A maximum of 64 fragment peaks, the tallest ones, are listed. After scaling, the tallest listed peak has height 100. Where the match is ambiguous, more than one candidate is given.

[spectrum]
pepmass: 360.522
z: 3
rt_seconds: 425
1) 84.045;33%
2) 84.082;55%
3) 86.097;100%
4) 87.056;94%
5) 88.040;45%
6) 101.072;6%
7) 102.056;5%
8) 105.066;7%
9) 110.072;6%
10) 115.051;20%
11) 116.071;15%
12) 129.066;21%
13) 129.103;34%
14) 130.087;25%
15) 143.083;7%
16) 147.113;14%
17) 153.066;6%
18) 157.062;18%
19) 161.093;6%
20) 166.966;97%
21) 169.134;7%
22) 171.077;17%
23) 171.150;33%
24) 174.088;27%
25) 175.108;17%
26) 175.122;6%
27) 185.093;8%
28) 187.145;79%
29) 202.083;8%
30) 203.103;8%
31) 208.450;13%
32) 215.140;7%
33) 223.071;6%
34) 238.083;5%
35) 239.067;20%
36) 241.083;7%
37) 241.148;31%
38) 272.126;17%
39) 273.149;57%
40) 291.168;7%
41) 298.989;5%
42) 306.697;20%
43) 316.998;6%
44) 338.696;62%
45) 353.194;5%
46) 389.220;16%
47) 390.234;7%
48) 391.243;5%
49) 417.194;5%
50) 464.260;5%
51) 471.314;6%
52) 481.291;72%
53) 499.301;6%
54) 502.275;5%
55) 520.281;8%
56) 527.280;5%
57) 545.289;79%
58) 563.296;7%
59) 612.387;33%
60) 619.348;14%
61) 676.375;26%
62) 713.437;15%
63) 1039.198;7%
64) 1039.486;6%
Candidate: NSTTLPRM[Dioxidation]K
Match probability: 0.70
Other contenders: anything else (0.30)
Explained peaks:
84.082 → imm K-NH3
86.097 → imm L/I
87.056 → a1
129.103 → y1-H2O
130.087 → y1-NH3
147.113 → y1
174.088 → a2
202.083 → b2
338.696 → y5++
389.220 → y6++
417.194 → PRM[Dioxidation] internal
545.289 → y4-H2O
563.296 → y4
676.375 → y5

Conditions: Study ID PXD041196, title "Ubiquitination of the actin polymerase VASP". The sample under study is from Homo sapiens. The sample: strain: HEK293; material: immunoprecipitated Myc-VASP gel band; genotype: overexpression of Myc-tagged human VASP; treatment: MG-132; dose: 10 µM; time: 1 h; extract: Myc immunoprecipitation. Digestion enzyme: trypsin. Tandem mass spectra were obtained on Q Exactive HF by means of HCD fragmentation.